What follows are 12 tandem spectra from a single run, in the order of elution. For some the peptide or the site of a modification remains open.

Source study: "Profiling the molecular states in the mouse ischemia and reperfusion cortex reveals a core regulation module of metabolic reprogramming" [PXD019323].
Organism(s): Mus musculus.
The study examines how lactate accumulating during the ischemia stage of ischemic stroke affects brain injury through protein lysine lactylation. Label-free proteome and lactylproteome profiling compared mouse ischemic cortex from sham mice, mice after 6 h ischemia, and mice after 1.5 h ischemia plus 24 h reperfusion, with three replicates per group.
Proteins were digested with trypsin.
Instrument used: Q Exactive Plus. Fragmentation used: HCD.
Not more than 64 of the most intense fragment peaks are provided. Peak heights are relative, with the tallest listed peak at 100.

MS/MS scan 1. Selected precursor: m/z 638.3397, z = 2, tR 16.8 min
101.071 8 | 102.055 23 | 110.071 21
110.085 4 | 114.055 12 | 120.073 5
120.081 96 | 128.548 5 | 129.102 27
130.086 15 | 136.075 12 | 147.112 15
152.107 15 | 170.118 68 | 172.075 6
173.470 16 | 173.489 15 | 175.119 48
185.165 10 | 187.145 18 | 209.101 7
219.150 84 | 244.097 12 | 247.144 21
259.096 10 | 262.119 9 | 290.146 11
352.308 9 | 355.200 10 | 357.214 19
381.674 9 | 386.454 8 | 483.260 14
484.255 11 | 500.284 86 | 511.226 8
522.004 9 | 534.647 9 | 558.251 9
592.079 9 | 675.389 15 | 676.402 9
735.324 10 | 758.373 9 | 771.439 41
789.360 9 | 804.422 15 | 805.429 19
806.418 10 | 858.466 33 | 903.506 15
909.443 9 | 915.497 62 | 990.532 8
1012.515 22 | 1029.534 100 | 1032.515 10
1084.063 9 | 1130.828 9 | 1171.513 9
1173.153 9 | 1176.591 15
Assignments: 175.119 y1 | 290.146 y2 | 500.284 y4 | 771.439 y6 | 858.466 y7 | 915.497 y8 | 1029.534 y9 | 1176.591 y10 | 247.144 b2 | 483.260 y4-17 | 1012.515 y9-17 | 758.373 b7-18 | 219.150 a2 | 262.119 internal FN | 120.081 Imm-F
Likeliest peptide: VFNGSGK[+86.0368]PIDR (0.90)
Precursor mass error: +2.3 ppm | Order not shown by the fragments: G6-K7, P8-I9

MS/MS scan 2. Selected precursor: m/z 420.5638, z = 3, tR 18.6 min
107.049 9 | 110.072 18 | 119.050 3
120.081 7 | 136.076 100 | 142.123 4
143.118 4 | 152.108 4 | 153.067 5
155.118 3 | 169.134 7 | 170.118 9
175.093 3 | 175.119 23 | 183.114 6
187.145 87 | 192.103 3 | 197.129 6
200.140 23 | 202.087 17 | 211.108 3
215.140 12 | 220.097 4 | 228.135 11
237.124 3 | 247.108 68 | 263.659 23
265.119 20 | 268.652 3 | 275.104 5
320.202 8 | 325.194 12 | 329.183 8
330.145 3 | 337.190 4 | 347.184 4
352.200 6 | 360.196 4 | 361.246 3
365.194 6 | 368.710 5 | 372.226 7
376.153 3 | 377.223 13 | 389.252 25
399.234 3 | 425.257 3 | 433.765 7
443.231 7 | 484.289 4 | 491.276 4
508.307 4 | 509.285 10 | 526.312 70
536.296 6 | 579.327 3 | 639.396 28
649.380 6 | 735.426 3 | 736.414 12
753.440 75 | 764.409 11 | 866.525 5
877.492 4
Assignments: 175.119 y1 | 389.252 y2 | 526.312 y3 | 263.659 y3^2 | 639.396 y4 | 320.202 y4^2 | 753.440 y5 | 377.223 y5^2 | 866.525 y6 | 433.765 y6^2 | 484.289 y7^2 | 372.226 y2-17 | 509.285 y3-17 | 736.414 y5-17 | 368.710 y5-17^2 | 425.257 y6-17^2 | 275.104 b2-18 | 376.153 b3-18 | 265.119 a2 | 187.145 internal TI-28 | 197.129 internal TI-18 | 200.140 internal IN-28 | 215.140 internal TI | 228.135 internal IN | 329.183 internal TIN | 352.200 internal HK[+86.0368] | 365.194 internal NIH | 579.327 internal NIHK[+86.0368] | 110.072 Imm-H | 136.076 Imm-Y
Likeliest peptide: EYTINIHK[+86.0368]R (0.90)
Precursor mass error: +2.0 ppm | Order not shown by the fragments: E1-Y2

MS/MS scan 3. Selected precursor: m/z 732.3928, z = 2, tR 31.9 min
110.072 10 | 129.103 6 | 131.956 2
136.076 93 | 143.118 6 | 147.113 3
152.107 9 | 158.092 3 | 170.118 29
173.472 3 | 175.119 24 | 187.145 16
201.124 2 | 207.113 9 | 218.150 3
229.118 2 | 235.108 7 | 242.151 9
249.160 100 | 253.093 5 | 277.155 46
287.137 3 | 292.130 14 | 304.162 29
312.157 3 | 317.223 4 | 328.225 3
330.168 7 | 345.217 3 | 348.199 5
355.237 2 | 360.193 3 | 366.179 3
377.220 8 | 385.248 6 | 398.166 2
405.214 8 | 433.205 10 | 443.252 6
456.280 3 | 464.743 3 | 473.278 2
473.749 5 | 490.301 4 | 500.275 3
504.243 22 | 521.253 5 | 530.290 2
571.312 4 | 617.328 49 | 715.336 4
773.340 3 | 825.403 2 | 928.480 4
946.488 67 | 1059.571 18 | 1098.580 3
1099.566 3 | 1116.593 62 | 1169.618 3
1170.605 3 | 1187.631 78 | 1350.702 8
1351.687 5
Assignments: 175.119 y1 | 304.162 y2 | 433.205 y3 | 504.243 y4 | 617.328 y5 | 946.488 y7 | 473.749 y7^2 | 1059.571 y8 | 530.290 y8^2 | 1116.593 y9 | 1187.631 y10 | 1350.702 y11 | 277.155 b2 | 405.214 b4 | 158.092 y1-17 | 287.137 y2-17 | 928.480 y7-18 | 464.743 y7-18^2 | 1098.580 y9-18 | 1099.566 y9-17 | 1169.618 y10-18 | 1170.605 y10-17 | 249.160 a2 | 377.220 a4 | 201.124 internal DL-28 | 207.113 internal YA-28 | 229.118 internal DL | 235.108 internal YA | 242.151 internal AGL | 292.130 internal YAG | 328.225 internal LK[+86.0368] | 330.168 internal K[+86.0368]D | 385.248 internal GLK[+86.0368] | 443.252 internal LK[+86.0368]D | 456.280 internal AGLK[+86.0368] | 500.275 internal GLK[+86.0368]D | 136.076 Imm-Y
Likeliest peptide: LYAGLK[+86.0368]DLAEER (0.90)
Precursor mass error: +2.9 ppm | Order not shown by the fragments: K6-D7

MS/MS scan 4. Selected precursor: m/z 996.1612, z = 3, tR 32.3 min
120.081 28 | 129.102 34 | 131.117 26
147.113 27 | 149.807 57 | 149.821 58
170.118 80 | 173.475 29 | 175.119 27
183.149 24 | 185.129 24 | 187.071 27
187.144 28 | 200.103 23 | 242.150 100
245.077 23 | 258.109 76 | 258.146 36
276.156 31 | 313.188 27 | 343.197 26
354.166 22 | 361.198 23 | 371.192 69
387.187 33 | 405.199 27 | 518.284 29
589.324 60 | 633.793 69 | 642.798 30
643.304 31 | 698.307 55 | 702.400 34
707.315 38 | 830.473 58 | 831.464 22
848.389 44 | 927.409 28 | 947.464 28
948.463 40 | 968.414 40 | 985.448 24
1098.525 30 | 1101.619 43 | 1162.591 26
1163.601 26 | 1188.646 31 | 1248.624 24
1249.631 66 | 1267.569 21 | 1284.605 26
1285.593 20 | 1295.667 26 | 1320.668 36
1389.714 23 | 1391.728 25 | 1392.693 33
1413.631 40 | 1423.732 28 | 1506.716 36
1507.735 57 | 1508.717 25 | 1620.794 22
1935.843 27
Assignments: 147.113 y1 | 276.156 y2 | 405.199 y3 | 518.284 y4 | 589.324 y5 | 702.400 y6 | 830.473 y8 | 1101.619 y10 | 1188.646 y11 | 1389.714 y13 | 200.103 b2 | 371.192 b6^2 | 985.448 b8 | 1098.525 b9 | 1284.605 b11 | 642.798 b11^2 | 1413.631 b12 | 707.315 b12^2 | 129.102 y1-18 | 258.146 y2-18 | 387.187 y3-18 | 343.197 y6-17^2 | 968.414 b8-17 | 1267.569 b11-17 | 633.793 b11-18^2 | 698.307 b12-18^2 | 1508.717 b13-18 | 185.129 internal LA | 187.071 internal AD | 242.150 internal GAL | 245.077 internal DE | 258.109 internal QE | 313.188 internal GALA | 643.304 b11^2 M+1
Likeliest peptide: QAQQERDELADEIANSSGK[+86.0368]GALALEEK (0.90)
Precursor mass error: +3.0 ppm | Order not shown by the fragments: Q1-A2, Q3-R6, D7-E8, A10-D11, I13-A14, N15-S16, G18-K19, G20-A21

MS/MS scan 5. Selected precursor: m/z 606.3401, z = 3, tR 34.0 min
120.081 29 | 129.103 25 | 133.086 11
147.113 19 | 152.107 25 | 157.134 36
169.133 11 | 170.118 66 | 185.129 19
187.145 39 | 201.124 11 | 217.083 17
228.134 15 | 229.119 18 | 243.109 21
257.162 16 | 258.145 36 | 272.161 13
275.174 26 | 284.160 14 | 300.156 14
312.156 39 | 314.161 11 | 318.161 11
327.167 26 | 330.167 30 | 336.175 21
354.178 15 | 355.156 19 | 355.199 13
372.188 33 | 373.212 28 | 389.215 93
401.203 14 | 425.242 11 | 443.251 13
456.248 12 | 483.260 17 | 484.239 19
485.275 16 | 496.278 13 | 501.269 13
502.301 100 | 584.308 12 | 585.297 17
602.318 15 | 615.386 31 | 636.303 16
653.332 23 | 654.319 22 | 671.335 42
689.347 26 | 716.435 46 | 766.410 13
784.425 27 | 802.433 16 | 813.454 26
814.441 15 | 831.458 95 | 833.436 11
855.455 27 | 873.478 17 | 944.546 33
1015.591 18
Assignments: 147.113 y1 | 275.174 y2 | 389.215 y3 | 502.301 y4 | 615.386 y5 | 716.435 y6 | 831.458 y7 | 944.546 y8 | 1015.591 y9 | 501.269 b4 | 602.318 b5 | 689.347 b6 | 802.433 b7 | 873.478 b8 | 129.103 y1-18 | 257.162 y2-18 | 258.145 y2-17 | 372.188 y3-17 | 485.275 y4-17 | 813.454 y7-18 | 814.441 y7-17 | 483.260 b4-18 | 484.239 b4-17 | 584.308 b5-18 | 585.297 b5-17 | 671.335 b6-18 | 336.175 b6-18^2 | 784.425 b7-18 | 855.455 b8-18 | 157.134 internal IA-28 | 185.129 internal IA | 201.124 internal SI | 217.083 internal DT | 228.134 internal IN | 229.119 internal ID | 243.109 internal NQ | 272.161 internal GK[+86.0368] | 300.156 internal AID | 312.156 internal IDT-18 | 330.167 internal IDT | 355.199 internal TGK[+86.0368]-18 | 373.212 internal TGK[+86.0368] | 401.203 internal AIDT | 443.251 internal IDTI
Likeliest peptide: QTGK[+86.0368]TSIAIDTIINQK (0.90)
Precursor mass error: +2.4 ppm | Order not shown by the fragments: Q1-K4

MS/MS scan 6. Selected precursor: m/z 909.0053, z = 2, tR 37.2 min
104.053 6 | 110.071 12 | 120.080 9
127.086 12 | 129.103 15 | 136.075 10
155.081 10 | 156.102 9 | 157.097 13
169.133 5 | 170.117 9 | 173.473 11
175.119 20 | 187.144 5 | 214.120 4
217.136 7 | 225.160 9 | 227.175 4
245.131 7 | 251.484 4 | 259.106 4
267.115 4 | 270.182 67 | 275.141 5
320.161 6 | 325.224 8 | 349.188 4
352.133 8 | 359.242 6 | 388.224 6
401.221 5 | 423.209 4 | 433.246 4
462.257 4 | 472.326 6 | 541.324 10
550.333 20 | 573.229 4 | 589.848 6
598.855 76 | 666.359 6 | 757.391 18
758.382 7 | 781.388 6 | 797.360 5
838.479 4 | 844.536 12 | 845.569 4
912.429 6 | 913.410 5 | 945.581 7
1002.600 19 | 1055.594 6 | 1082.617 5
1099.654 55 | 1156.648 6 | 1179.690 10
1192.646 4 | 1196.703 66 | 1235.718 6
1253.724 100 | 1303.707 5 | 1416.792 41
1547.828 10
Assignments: 175.119 y1 | 359.242 y3 | 472.326 y4 | 844.536 y7 | 945.581 y8 | 1002.600 y9 | 1099.654 y10 | 550.333 y10^2 | 1196.703 y11 | 598.855 y11^2 | 1253.724 y12 | 1416.792 y13 | 1547.828 y14 | 157.097 b2 | 270.182 b3 | 401.221 b4 | 1082.617 y10-17 | 541.324 y10-18^2 | 1179.690 y11-17 | 589.848 y11-18^2 | 1235.718 y12-18 | 129.103 a2 | 127.086 internal GP-28 | 155.081 internal GP | 217.136 internal LM-28 | 227.175 internal LL | 245.131 internal LM | 352.133 internal MYG | 104.053 Imm-M | 136.075 Imm-Y
Likeliest peptide: GVLMYGPPGTGK[+86.0368]TLLAR (0.90)
Precursor mass error: +2.4 ppm | Order not shown by the fragments: G1-V2, G11-T13, L15-A16

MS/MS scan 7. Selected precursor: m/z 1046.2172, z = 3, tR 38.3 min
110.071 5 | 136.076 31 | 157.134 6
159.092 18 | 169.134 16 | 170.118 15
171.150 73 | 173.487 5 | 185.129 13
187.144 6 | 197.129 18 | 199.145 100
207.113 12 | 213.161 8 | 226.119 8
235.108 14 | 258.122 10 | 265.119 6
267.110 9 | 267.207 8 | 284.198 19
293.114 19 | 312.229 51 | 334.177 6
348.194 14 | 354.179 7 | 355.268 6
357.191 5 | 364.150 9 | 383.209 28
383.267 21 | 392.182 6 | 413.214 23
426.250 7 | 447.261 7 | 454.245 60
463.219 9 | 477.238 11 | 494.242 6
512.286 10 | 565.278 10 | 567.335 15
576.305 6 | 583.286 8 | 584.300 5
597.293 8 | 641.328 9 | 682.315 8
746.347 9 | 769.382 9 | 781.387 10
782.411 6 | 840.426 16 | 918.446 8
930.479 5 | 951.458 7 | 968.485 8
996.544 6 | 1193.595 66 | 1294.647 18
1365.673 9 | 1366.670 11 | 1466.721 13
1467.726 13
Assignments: 413.214 y3 | 207.113 y3^2 | 512.286 y4 | 641.328 y5 | 769.382 y6 | 840.426 y7 | 968.485 y8 | 1193.595 y10 | 597.293 y10^2 | 1294.647 y11 | 1365.673 y12 | 1466.721 y13 | 199.145 b2 | 312.229 b3 | 383.267 b4 | 951.458 y8-17 | 171.150 a2 | 157.134 internal LA-28 | 169.134 internal PV-28 | 185.129 internal LA | 197.129 internal PV | 213.161 internal VL | 226.119 internal PQ | 235.108 internal AY | 265.119 internal YE-28 | 267.110 internal HE | 284.198 internal VLA | 293.114 internal YE | 348.194 internal LAY | 354.179 internal PQQ | 357.191 internal VWA | 364.150 internal AYE | 383.209 internal PVW | 447.261 internal VLAY | 454.245 internal PVWA | 477.238 internal LAYE | 567.335 internal PVWAI | 682.315 internal PQQAQE | 110.071 Imm-H | 136.076 Imm-Y | 159.092 Imm-W | 1366.670 y12 M+1 | 1467.726 y13 M+1
Likeliest peptide: VVLAYEPVWAIGTGK[+86.0368]TATPQQAQEVHEK (0.35); alternatively none of these (0.65)

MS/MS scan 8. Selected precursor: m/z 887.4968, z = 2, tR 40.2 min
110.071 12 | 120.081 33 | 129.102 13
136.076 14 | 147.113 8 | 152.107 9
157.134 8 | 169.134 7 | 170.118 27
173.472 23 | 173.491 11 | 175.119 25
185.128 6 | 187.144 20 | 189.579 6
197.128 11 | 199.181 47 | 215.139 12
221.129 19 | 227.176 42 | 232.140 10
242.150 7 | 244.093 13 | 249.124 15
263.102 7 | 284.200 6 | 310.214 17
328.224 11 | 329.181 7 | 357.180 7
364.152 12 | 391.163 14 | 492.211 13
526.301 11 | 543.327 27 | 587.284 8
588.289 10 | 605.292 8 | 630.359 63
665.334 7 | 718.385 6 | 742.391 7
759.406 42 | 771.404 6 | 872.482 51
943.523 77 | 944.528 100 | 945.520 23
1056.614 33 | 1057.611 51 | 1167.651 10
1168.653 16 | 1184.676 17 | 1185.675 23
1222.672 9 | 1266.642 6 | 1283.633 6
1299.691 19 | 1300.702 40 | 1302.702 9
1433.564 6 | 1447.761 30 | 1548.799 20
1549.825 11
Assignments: 175.119 y1 | 232.140 y2 | 543.327 y4 | 630.359 y5 | 759.406 y6 | 872.482 y7 | 943.523 y8 | 1056.614 y9 | 1184.676 y10 | 1299.691 y11 | 227.176 b2 | 328.224 b3 | 718.385 b6 | 526.301 y4-17 | 1167.651 y10-17 | 310.214 b3-18 | 199.181 a2 | 157.134 internal LA-28 | 185.128 internal LA | 187.144 internal LT-28 | 197.128 internal LT-18 | 215.139 internal LT | 221.129 internal TF-28 | 242.150 internal QL | 244.093 internal DQ | 249.124 internal TF | 263.102 internal FD | 357.180 internal DQL | 364.152 internal TFD | 391.163 internal FDQ | 492.211 internal TFDQ | 120.081 Imm-F | 1185.675 y10 M+1
Likeliest peptide: ILTFDQLALESPK[+86.0368]GR (0.90)
Precursor mass error: +6.6 ppm | Order not shown by the fragments: P12-K13

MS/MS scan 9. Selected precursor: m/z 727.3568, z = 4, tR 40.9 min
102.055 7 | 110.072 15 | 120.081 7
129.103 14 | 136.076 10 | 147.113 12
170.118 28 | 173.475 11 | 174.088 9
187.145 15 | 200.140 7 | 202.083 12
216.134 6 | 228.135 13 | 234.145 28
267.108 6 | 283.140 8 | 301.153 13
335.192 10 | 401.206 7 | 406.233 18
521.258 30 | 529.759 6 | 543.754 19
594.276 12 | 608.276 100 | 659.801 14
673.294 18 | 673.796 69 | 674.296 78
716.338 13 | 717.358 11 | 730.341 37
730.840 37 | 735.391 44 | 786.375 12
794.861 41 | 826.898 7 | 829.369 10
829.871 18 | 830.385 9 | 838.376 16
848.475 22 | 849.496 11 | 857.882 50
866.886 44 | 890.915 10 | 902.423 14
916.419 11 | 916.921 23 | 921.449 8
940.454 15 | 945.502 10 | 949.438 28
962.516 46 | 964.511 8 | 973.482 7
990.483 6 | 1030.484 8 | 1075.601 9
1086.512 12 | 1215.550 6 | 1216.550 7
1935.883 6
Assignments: 147.113 y1 | 234.145 y2 | 335.192 y3 | 406.233 y4 | 521.258 y5 | 735.391 y6 | 848.475 y7 | 962.516 y8 | 1075.601 y9 | 673.294 b6 | 786.375 b7 | 949.438 b8 | 1086.512 b9 | 543.754 b9^2 | 1215.550 b10 | 608.276 b10^2 | 673.796 b11^2 | 730.341 b12^2 | 794.861 b13^2 | 838.376 b14^2 | 866.886 b15^2 | 916.419 b16^2 | 129.103 y1-18 | 216.134 y2-18 | 945.502 y8-17 | 829.369 b14-18^2 | 829.871 b14-17^2 | 857.882 b15-18^2 | 921.449 a8 | 200.140 internal IN-28 | 228.135 internal IN | 267.108 internal HE | 401.206 internal K[+86.0368]DA | 102.055 Imm-E | 110.072 Imm-H | 136.076 Imm-Y | 674.296 b11^2 M+1 | 730.840 b12^2 M+1 | 916.921 b16^2 M+1 | 1216.550 b10 M+1
Likeliest peptide: TREGNDLYHEMIESGVINLK[+86.0368]DATSK (0.90)
Precursor mass error: -5.0 ppm | Order not shown by the fragments: T1-D6

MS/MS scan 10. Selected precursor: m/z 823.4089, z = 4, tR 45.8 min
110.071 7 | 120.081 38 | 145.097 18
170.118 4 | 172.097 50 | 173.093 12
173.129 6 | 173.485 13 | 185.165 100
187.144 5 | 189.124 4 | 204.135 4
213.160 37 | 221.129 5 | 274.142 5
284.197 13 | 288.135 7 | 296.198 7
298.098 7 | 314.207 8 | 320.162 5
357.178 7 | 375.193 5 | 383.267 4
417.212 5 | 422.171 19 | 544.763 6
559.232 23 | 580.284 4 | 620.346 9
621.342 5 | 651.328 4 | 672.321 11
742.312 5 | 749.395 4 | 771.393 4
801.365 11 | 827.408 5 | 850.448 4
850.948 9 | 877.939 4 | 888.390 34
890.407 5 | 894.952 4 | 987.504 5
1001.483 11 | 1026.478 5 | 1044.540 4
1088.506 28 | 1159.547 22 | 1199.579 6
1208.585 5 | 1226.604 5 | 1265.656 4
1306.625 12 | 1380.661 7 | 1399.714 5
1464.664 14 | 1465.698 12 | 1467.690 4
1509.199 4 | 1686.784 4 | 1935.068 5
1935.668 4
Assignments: 422.171 y3 | 559.232 y4 | 672.321 y5 | 801.365 y6 | 888.390 y7 | 1001.483 y8 | 1088.506 y9 | 544.763 y9^2 | 1159.547 y10 | 580.284 y10^2 | 1306.625 y11 | 1464.664 y13 | 1026.478 y27^3 | 213.160 b2 | 314.207 b3 | 296.198 b3-18 | 185.165 a2 | 145.097 internal TA-28 | 173.093 internal TA | 298.098 internal HC[+57.0215] | 320.162 internal TAF | 110.071 Imm-H | 120.081 Imm-F
Likeliest peptide: VITAFN[+0.9840]EGLNHLDSLK[+72.0211]GTFASLSELHC[+57.0215]DK at M+1 (0.25); alternatively VITAFNEGLN[+0.9840]HLDSLK[+72.0211]GTFASLSELHC[+57.0215]DK at M+1 (0.15); alternatively none of these (0.60)

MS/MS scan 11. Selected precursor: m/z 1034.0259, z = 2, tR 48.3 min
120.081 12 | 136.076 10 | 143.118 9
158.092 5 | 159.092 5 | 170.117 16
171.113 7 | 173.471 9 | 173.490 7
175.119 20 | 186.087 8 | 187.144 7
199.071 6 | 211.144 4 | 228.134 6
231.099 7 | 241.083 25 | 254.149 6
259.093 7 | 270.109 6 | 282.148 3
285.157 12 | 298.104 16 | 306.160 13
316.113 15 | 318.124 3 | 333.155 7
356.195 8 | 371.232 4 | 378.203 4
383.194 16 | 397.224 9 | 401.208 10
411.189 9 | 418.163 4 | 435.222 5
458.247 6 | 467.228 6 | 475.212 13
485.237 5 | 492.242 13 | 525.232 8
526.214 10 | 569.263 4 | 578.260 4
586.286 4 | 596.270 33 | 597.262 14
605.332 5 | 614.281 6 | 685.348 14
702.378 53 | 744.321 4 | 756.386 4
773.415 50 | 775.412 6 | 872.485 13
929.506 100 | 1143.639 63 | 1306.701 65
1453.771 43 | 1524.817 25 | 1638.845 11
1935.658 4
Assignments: 175.119 y1 | 306.160 y2 | 492.242 y3 | 702.378 y5 | 773.415 y6 | 872.485 y7 | 929.506 y8 | 1143.639 y9 | 1306.701 y10 | 1453.771 y11 | 1524.817 y12 | 1638.845 y13 | 259.093 b2 | 316.113 b3 | 614.281 b6 | 158.092 y1-17 | 475.212 y3-17 | 685.348 y5-17 | 756.386 y6-17 | 241.083 b2-18 | 298.104 b3-18 | 411.189 b4-18 | 525.232 b5-18 | 526.214 b5-17 | 596.270 b6-18 | 744.321 b7-17 | 231.099 a2 | 586.286 a6 | 143.118 internal GL-28 | 171.113 internal GL | 186.087 internal NA | 211.144 internal PL | 228.134 internal LN | 285.157 internal GLN | 333.155 internal NAF | 356.195 internal GLNA | 371.232 internal K[+86.0368]GV | 378.203 internal YK[+86.0368] | 397.224 internal PLW | 435.222 internal YK[+86.0368]G | 120.081 Imm-F | 136.076 Imm-Y | 159.092 Imm-W
Likeliest peptide: EEGLNAFYK[+86.0368]GVAPLWMR (0.90)
Precursor mass error: +3.7 ppm | Order not shown by the fragments: P13-L14

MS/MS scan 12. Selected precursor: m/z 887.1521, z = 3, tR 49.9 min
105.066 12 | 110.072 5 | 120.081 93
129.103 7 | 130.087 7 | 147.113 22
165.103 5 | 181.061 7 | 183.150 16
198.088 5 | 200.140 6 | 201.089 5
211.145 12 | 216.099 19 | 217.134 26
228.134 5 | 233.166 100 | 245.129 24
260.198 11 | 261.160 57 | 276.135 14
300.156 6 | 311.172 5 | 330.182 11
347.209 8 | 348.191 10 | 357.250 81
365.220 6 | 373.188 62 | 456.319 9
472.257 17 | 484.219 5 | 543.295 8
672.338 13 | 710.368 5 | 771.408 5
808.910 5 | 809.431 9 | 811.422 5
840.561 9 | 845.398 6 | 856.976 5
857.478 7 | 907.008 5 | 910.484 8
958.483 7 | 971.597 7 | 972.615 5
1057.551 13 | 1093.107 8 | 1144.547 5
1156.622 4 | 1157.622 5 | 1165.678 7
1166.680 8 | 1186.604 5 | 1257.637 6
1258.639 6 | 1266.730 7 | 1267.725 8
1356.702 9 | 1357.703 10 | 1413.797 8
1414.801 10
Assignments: 147.113 y1 | 260.198 y2 | 357.250 y3 | 456.319 y4 | 840.561 y7 | 971.597 y8 | 1165.678 y10 | 1266.730 y11 | 1413.797 y12 | 856.976 y15^2 | 1156.622 y20^2 | 261.160 b2 | 348.191 b3 | 129.103 y1-18 | 130.087 y1-17 | 330.182 b3-18 | 233.166 a2 | 183.150 internal PL-28 | 198.088 internal SQ-18 | 200.140 internal QV-28 | 201.089 internal AE | 211.145 internal PL | 216.099 internal SQ | 217.134 internal PF-28 | 228.134 internal QV | 245.129 internal PF | 276.135 internal FQ | 300.156 internal VAE | 373.188 internal QPF | 472.257 internal PFQV | 543.295 internal PFQVA | 672.338 internal PFQVAE | 110.072 Imm-H | 120.081 Imm-F | 857.478 y15^2 M+1 | 1166.680 y10 M+1 | 1267.725 y11 M+1 | 1414.801 y12 M+1
Likeliest peptide: FLSQPFQVAEVFTGHMGK[+86.0368]LVPLK (0.85); alternatively none of these (0.15)
Precursor mass error: +3.8 ppm | Order not shown by the fragments: F1-L2, Q4-V8, A9-V11, G14-H15, G17-L19